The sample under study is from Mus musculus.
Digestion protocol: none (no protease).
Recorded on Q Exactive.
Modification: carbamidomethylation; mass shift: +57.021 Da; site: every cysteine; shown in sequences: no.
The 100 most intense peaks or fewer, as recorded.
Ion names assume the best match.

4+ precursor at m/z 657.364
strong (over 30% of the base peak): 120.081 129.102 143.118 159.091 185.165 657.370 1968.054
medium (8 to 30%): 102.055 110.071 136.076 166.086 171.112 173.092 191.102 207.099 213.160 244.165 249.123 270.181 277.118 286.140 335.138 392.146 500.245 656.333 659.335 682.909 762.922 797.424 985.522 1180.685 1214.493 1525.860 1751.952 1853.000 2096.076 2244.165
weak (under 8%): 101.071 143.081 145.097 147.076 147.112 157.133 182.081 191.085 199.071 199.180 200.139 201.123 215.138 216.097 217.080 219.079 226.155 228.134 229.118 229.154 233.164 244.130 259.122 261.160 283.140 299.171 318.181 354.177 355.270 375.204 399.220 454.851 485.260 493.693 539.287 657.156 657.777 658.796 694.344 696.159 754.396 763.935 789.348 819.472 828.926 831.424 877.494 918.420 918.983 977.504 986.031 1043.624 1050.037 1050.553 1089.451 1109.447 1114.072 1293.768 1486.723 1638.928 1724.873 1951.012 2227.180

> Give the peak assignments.
147.112 (y1 +K), 244.165 (y2 +P), 375.204 (y3 +M), 1043.624 (y9), 1180.685 (y10 +H), 1293.768 (y11 +I), 682.909 (y12²⁺ +A), 762.922 (y13²⁺ +C), 819.472 (y14²⁺ +L), 1751.952 (y15 +N), 1853.000 (y16 +T), 1968.054 (y17 +D), 2244.165 (y19 +FE), 213.160 (b2 +LV), 270.181 (b3 +G), 129.102 (y1-H2O), 226.155 (y2-H2O), 1951.012 (y17-NH3), 2227.180 (y19-NH3), 1114.072 (y19-NH3²⁺), 185.165 (a2), 143.118 (int(GL-CO)), 171.112 (int(GL)), 199.071 (int(DT-H2O)), 200.139 (int(AK)), 201.123 (int(VT)), 215.138 (int(TI)), 216.097 (int(TN)), 217.080 (int(DT)), 228.134 (int(NL)), 233.164 (int(LF-CO)), 249.123 (int(FE-CO)), 261.160 (int(LF)), 277.118 (int(FE)), 318.181 (int(GLF)), 392.146 (int(FED)), 102.055 (immonium E), 110.071 (immonium H), 120.081 (immonium F)

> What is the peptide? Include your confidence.
  LVGLFEDTNLCAIHAKRVTIMPK (99%)

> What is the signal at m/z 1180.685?
m/z 1180.685 = y10; the last 10 residues (HAKRVTIMPK), charge 1+.

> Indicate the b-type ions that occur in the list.
b2 and b3.